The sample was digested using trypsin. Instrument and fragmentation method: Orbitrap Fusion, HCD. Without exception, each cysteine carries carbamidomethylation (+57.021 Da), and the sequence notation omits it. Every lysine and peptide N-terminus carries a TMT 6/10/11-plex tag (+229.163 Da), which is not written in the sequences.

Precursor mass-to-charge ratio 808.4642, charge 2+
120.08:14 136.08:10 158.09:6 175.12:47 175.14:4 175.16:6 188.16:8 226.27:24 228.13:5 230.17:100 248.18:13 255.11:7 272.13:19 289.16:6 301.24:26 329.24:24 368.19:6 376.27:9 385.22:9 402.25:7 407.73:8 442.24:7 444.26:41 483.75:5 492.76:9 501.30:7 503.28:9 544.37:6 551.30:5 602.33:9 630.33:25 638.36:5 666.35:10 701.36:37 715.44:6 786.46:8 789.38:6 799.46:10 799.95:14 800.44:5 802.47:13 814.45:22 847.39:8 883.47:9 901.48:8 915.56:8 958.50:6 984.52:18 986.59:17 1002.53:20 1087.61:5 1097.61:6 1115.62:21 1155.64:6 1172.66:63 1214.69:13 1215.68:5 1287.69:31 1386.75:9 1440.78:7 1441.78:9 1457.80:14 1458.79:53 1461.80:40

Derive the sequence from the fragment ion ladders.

A neutral mass of 1614.914 Da follows from the precursor at m/z 808.4642 with charge 2+.

Reading the y ions from the C-terminus, with water plus a proton (19.018) as the start:
y1 175.12: +156.10 = R
y2 289.16: +114.04 = N
y3 402.25: +113.09 = L/I
y? 715.44: +313.19 = a gap (residues unknown)
y? 802.47: +87.03 = S
y? 915.56: +113.09 = L/I
y? 986.59: +71.03 = A
y? 1172.66: +186.07 = a gap that fits W, or A + D, or E + G (order open)
y? 1287.69: +115.03 = D
Whole peptide (MH+) minus the last y ion: 328.23 = V with the terminal +229.16

Beginning at a proton (1.007), read the b ions from the N-terminus:
b1 329.24: +328.23 = V with the terminal +229.16
b2 444.26: +115.02 = D
b? 630.33: +186.07 = a gap that fits W, or A + D, or E + G (order open)
b? 701.36: +71.03 = A
b? 814.45: +113.09 = L/I
b? 901.48: +87.03 = S
b? 1002.53: +101.05 = T
b? 1115.62: +113.09 = L/I
b? 1214.69: +99.07 = V
MH+ less water exceeds the last b ion by 383.22, corresponding to a gap (residues unknown)

That gives VD<gap 186.07>ALSTLVLNR; these steps do not settle the rest. Mass does not tell L from I, so L stands for either.

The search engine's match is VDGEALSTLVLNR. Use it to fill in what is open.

Gap 186.07 -> GE (186.064)
Whole peptide: calculated 1614.914 Da, measured 1614.914.

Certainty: 0.99
Assigned peaks: 158.09 = y1-NH3, 175.12 = y1, 228.13 = LN internal, 230.17 = intact tag, 272.13 = y2-NH3, 289.16 = y2, 301.24 = a1, 329.24 = b1, 385.22 = y3-NH3, 402.25 = y3, 444.26 = b2, 602.33 = a4, 630.33 = b4, 701.36 = b5, 715.44 = y6, 786.46 = a6, 799.46 = p-H2O(2+), 799.95 = p-NH3(2+), 802.47 = y7, 814.45 = b6, 883.47 = b7-H2O, 901.48 = b7, 915.56 = y8, 984.52 = b8-H2O, 986.59 = y9, 1002.53 = b8, 1087.61 = a9, 1097.61 = b9-H2O, 1115.62 = b9, 1155.64 = y11-NH3, 1172.66 = y11, 1214.69 = b10, 1287.69 = y12